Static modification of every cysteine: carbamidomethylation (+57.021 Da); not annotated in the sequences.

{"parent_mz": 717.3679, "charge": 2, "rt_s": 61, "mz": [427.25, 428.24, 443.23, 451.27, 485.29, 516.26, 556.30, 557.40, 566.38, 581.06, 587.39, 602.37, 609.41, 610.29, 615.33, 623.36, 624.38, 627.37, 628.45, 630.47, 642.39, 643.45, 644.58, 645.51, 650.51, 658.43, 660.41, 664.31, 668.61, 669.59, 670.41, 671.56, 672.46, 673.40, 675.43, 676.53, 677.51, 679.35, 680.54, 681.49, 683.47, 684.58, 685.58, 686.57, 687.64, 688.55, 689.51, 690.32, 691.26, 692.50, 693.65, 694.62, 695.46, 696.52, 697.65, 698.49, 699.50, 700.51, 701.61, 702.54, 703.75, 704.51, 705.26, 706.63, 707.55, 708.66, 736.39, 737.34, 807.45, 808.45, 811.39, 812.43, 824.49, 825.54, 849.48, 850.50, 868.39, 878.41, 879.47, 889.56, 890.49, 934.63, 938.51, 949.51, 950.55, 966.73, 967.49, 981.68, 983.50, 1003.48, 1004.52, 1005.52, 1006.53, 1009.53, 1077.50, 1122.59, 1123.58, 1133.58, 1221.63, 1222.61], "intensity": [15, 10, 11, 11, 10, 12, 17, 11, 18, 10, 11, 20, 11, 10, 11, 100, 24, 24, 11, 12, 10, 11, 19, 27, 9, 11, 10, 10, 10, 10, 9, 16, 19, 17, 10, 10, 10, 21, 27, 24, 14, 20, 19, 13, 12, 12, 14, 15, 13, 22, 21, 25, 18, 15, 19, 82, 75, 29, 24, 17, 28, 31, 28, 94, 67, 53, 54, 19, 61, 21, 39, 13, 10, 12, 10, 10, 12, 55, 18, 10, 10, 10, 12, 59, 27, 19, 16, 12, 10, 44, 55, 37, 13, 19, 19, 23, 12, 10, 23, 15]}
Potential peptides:
- VGEAQAAALGDYLR, 99%
Elemental formula: C62H100N18O21 | Monoisotopic mass: 1432.7310 Da | Mass error: -6.8 ppm | Share of listed intensity explained: 32% | Cleavages seen: 8 of 13 | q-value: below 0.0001 | Measured neutral mass: 1432.721 Da | Order not fixed by the main ion series: V1-A4, Y12-R14
Matched peaks:
m/z 451.27: y3 +YLR
m/z 566.38: y4 +D
m/z 623.36: y5 +G
m/z 736.39: y6 +L
m/z 807.45: y7 +A
m/z 878.41: y8 +A
m/z 949.51: y9 +A
m/z 1077.50: y10 +Q
m/z 485.29: b5
m/z 556.30: b6 +A
m/z 627.37: b7 +A
m/z 698.49: b8 +A
m/z 811.39: b9 +L
m/z 868.39: b10 +G
m/z 983.50: b11 +D
m/z 624.38: y5+i
m/z 628.45: b7+i
m/z 737.34: y6+i
m/z 808.45: y7+i
m/z 812.43: b9+i
m/z 879.47: y8+i
m/z 950.55: y9+i

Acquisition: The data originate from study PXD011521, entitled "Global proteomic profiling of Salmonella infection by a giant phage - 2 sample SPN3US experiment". Cells pelleted and boiled in SDS buffer; SDS-PAGE with six gel slices per lane; TCEP reduction, iodoacetamide alkylation, trypsin digestion; label-free HPLC-ESI-MS/MS on an LTQ Orbitrap Velos Pro. The digestion used trypsin. The mass spectrometer used for acquisition was LTQ Orbitrap Velos. Low-resolution MS/MS; allow 0.5 m/z on fragment masses.